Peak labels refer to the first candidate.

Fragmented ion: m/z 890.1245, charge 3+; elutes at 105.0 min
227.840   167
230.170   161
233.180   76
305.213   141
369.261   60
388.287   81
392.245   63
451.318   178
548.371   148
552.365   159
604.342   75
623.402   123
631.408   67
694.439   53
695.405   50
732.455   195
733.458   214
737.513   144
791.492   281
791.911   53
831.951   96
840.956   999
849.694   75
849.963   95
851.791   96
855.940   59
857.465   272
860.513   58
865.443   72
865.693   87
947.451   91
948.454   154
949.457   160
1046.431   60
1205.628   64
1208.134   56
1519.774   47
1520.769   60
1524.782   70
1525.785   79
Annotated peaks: {"y1 +K[+304.2071]": 451.318, "y2 +T": 552.365, "y3 +A": 623.402, "y4 +A": 694.439, "y5 +P": 791.492, "b1 +[+304.2071]-K[+304.2071]": 737.513, "b1++": 369.261, "b5++": 604.342, "b9++": 791.911, "b10++ +Q": 855.940, "y6-H3PO4": 860.513, "parent-H3PO4+++": 857.465, "tag ion": 305.213}
Peptide matches:
#1 [+304.2071]-K[+304.2071]PEEDSSSNQS[+79.9663]PAATK[+304.2071] 99%
Modified residues: a TMTpro tag on the N-terminus, a TMTpro tag on K1, phosphorylation on S11 and a TMTpro tag on K16 | Monoisotopic mass: 2667.3574 Da | Backbone bonds with an ion: 9 of 15 | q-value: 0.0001 | Source protein: Reticulon-1 (RTN1, Q16799) | Organism: Homo sapiens | Precursor neutral mass: 2667.352 Da | Stretches of unproven order: P2-D5, S6-N9

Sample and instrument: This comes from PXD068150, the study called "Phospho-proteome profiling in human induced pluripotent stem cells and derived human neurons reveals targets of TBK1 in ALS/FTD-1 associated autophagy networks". organism=Homo sapiens. Recorded for this sample: method: TMTpro 18-plex, Orbitrap HCD MS2. Proteins were digested with trypsin. Peptides were fragmented with HCD.